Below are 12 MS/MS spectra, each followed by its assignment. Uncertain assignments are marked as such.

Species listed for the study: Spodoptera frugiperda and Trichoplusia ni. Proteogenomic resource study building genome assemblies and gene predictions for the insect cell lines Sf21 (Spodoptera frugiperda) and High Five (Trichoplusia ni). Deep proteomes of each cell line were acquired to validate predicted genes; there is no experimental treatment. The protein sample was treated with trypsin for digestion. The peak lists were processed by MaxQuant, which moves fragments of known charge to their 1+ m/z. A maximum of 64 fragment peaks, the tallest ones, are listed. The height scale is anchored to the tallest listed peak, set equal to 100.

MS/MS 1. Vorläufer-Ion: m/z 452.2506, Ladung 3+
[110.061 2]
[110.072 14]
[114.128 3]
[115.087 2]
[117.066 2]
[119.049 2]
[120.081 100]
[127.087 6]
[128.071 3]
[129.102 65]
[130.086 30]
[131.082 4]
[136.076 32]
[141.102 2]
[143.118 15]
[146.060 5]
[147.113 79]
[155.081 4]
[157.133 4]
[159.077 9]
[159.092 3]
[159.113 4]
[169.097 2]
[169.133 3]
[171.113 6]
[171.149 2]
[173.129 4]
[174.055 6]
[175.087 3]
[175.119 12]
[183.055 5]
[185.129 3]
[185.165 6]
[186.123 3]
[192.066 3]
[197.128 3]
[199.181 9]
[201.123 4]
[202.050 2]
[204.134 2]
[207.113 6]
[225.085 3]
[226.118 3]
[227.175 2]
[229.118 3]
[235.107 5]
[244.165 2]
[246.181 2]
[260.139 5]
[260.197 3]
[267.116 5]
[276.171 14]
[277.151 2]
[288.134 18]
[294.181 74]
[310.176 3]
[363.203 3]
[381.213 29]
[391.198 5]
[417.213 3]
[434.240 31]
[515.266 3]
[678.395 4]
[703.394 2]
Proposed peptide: no confident match

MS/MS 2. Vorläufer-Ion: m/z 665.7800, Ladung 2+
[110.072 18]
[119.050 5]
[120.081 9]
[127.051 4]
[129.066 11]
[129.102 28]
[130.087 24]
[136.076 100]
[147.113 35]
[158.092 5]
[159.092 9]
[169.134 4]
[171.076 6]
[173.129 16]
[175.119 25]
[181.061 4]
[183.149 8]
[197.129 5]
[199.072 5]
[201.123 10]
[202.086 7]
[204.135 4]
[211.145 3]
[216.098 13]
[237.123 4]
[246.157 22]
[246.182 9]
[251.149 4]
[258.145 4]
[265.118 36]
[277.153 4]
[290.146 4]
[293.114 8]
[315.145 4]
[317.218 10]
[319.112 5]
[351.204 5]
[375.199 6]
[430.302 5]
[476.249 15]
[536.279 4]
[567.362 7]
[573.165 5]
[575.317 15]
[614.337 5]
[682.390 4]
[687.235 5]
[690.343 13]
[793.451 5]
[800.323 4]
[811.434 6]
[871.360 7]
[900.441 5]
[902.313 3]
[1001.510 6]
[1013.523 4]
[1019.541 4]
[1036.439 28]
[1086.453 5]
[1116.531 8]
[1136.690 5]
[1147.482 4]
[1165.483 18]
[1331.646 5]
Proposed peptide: not identified

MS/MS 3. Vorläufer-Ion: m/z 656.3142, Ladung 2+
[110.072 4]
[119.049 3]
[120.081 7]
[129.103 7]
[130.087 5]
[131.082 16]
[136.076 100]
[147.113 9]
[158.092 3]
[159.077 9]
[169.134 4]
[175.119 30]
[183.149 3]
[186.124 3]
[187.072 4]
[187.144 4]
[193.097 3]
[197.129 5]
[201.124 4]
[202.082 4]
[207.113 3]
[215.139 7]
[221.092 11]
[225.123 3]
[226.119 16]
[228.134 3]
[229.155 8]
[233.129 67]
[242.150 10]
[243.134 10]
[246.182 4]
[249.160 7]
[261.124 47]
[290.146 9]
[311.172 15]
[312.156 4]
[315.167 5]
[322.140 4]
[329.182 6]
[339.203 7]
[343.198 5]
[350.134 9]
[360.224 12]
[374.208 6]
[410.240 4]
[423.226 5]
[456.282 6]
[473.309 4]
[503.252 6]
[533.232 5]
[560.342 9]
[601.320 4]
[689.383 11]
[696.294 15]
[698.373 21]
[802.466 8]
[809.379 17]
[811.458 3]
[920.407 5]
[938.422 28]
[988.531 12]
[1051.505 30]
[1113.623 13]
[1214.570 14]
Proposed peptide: not identified

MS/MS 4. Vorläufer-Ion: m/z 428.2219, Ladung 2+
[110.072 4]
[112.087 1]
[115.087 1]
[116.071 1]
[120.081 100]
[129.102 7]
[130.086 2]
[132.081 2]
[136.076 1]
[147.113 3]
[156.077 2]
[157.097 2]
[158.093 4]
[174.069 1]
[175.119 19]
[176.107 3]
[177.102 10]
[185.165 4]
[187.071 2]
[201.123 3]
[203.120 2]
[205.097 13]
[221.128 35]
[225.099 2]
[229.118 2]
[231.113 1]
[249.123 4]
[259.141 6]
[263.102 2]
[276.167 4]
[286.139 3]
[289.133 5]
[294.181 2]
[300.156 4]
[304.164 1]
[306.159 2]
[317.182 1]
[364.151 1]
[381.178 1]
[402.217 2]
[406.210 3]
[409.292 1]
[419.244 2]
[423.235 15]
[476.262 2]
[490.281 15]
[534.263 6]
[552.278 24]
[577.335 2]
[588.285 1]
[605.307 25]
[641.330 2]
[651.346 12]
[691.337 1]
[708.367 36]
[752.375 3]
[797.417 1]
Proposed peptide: FGVEFTR
Confidence in the match: 0.95
Modified residues: none | Monoisotopic mass: 854.4287 Da | Explained intensity: 75% | Backbone bonds with an ion: 6 of 6
Peak annotations: y1+ (175.119), y2+ (276.167), y3+ (423.235), y4+ (552.278), y5+ (651.346), y6+ (708.367), b2+ (205.097), b3+ (304.164), y1-NH3+ (158.093), y2-NH3+ (259.141), y3-NH3+ (406.210), y4-H2O+ (534.263), y6-NH3+ (691.337), a2+ (177.102), internal-GV-CO (129.102), internal-GV (157.097), internal-VE-CO (201.123), internal-FT-CO (221.128), internal-VE (229.118), internal-FT-H2O (231.113), internal-FT (249.123), internal-GVE (286.139), imm R-NH3 (112.087), imm F (120.081)

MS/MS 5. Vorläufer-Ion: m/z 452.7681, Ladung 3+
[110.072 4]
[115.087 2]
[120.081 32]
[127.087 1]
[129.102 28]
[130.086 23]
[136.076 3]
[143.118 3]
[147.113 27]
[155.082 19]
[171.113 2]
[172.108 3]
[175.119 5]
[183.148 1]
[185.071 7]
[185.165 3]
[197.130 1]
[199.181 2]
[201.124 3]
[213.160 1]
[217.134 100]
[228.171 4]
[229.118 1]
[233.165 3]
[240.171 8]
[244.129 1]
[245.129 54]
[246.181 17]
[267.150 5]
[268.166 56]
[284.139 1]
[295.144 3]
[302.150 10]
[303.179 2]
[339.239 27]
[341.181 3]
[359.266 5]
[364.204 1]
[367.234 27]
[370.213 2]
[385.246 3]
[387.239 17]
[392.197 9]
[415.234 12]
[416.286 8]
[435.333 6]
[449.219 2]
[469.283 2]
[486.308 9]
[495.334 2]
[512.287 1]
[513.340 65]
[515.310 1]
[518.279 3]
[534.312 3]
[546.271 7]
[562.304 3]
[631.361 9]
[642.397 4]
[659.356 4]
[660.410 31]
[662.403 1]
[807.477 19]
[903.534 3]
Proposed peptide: no confident match

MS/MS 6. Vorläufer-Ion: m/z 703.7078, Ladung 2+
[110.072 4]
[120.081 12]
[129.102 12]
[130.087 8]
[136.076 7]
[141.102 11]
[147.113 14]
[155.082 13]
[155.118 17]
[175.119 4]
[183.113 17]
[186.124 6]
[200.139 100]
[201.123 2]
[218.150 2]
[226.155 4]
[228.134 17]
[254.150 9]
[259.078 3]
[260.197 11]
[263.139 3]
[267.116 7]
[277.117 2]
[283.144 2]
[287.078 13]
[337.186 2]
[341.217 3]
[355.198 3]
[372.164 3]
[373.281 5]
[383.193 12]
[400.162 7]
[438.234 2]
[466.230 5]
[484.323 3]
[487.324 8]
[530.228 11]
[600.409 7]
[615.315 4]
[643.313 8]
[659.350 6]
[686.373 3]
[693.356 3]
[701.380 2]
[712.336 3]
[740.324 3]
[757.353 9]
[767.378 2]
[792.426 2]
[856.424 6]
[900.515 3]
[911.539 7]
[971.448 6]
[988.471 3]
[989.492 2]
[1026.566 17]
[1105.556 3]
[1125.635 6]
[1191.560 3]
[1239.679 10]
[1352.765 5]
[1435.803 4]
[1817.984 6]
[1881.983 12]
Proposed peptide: unknown

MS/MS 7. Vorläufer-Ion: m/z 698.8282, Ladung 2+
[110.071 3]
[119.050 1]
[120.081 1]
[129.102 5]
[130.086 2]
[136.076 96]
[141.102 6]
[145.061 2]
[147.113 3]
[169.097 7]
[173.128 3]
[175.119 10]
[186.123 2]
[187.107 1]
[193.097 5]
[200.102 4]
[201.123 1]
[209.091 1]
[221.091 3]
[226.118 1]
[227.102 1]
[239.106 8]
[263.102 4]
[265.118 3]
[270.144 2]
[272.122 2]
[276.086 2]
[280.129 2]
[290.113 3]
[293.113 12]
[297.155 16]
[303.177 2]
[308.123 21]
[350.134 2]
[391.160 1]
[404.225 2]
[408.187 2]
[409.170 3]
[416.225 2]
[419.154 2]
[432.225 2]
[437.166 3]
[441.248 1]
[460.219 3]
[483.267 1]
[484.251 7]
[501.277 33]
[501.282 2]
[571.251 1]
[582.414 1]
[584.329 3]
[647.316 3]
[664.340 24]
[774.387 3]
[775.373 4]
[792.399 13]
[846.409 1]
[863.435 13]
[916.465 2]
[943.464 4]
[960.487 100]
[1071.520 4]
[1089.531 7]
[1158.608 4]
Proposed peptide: no confident match

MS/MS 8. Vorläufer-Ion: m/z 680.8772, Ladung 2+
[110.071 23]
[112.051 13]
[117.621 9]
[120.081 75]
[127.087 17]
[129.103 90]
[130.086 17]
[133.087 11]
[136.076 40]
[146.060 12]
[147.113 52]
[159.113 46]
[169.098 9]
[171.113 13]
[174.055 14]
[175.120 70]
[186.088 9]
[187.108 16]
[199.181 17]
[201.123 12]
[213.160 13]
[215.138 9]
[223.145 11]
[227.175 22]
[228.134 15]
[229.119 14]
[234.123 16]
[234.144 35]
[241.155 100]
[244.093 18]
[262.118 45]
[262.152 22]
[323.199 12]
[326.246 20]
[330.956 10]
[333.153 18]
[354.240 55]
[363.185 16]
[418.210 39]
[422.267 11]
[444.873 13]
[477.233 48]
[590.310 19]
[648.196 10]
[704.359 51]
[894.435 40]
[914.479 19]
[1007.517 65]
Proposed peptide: not identified

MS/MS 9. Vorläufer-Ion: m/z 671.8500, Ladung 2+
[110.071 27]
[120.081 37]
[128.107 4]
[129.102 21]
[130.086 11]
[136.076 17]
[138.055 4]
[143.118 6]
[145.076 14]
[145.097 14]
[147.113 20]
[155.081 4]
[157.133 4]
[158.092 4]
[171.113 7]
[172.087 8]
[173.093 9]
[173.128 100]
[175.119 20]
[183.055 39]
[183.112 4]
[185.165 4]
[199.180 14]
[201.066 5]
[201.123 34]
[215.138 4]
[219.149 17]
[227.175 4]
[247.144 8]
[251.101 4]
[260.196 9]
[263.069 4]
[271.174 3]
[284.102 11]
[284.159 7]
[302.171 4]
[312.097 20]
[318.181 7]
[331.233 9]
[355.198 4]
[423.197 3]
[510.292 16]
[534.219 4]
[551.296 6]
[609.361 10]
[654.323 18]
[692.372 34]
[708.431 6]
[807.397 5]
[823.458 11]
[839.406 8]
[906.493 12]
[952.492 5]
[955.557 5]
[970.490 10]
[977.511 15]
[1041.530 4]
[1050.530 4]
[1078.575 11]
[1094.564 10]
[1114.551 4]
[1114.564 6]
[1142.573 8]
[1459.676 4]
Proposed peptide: unidentified

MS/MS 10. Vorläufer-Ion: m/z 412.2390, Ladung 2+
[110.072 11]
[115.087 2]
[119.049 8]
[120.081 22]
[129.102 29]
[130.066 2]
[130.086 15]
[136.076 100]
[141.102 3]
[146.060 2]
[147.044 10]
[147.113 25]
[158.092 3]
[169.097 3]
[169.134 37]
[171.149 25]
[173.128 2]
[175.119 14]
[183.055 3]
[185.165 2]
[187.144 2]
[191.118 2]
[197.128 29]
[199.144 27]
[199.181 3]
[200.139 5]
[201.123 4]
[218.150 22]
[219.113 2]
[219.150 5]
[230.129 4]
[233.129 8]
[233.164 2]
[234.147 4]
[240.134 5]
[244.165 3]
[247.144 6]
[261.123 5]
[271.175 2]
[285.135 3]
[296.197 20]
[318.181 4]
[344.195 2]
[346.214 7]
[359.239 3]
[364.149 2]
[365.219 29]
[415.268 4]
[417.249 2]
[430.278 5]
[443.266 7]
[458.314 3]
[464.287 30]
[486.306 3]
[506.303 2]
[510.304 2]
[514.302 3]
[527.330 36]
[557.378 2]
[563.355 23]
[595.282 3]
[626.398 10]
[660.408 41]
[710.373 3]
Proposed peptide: YPVVFAK
Confidence in the match: 0.95
Modified residues: none | Monoisotopic mass: 822.4640 Da | Explained intensity: 76% | Backbone bonds with an ion: 6 of 6 | Organism: Spodoptera frugiperda
Peak annotations: y1+ (147.113), y2+ (218.150), y3+ (365.219), y4+ (464.287), y5+ (563.355), y6+ (660.408), b2+ (261.123), y1-H2O+ (129.102), y1-NH3+ (130.086), y2-H2O+ (200.139), y2-NH3+ (201.123), a2+ (233.129), internal-PV-CO (169.134), internal-VV-CO (171.149), internal-FA-CO (191.118), internal-PV (197.128), internal-VV (199.144), internal-FA (219.113), internal-VF-CO (219.150), internal-VF (247.144), internal-PVV (296.197), internal-VFA (318.181), internal-VVF (346.214), internal-VVFA (417.249), internal-PVVF (443.266), internal-PVVFA (514.302), imm F (120.081), imm Y (136.076)

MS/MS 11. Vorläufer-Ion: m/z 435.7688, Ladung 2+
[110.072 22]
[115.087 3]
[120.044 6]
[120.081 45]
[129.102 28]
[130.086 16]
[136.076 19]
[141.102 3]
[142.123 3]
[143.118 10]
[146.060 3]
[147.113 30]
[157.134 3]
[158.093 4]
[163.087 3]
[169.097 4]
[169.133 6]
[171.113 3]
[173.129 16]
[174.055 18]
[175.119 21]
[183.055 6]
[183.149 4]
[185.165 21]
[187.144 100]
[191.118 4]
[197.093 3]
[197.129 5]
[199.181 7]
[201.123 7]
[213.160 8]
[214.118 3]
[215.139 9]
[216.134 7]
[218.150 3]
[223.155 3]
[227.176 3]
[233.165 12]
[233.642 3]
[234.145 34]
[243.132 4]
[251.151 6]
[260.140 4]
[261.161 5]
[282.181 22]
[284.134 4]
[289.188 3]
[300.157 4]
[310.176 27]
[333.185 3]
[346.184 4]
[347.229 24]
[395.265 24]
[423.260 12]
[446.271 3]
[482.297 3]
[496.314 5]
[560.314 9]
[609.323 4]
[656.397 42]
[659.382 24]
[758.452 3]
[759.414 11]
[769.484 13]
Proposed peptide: no reliable match

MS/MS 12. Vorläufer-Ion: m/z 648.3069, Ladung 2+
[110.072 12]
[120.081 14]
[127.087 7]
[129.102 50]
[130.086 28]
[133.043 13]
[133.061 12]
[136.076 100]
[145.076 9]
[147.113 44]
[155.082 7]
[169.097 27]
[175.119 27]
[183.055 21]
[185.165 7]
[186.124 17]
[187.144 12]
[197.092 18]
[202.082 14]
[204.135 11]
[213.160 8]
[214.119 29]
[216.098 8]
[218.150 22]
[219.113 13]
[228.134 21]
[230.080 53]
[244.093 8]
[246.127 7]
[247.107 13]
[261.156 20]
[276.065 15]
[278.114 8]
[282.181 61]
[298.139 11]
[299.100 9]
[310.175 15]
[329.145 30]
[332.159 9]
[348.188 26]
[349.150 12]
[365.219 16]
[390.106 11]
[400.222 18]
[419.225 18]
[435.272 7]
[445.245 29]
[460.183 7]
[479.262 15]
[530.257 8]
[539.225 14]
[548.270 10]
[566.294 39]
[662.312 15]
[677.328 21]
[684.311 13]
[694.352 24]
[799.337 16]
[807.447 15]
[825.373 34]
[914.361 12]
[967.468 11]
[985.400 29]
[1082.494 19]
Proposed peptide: VNDMEM[Oxidation]KGVTR
Confidence in the match: 0.45
Peak annotations: y1+ (175.119), y8+ (967.468), y9+ (1082.494), b2+ (214.119), b3+ (329.145), b4+ (460.183), b2-NH3+ (197.092), a2+ (186.124)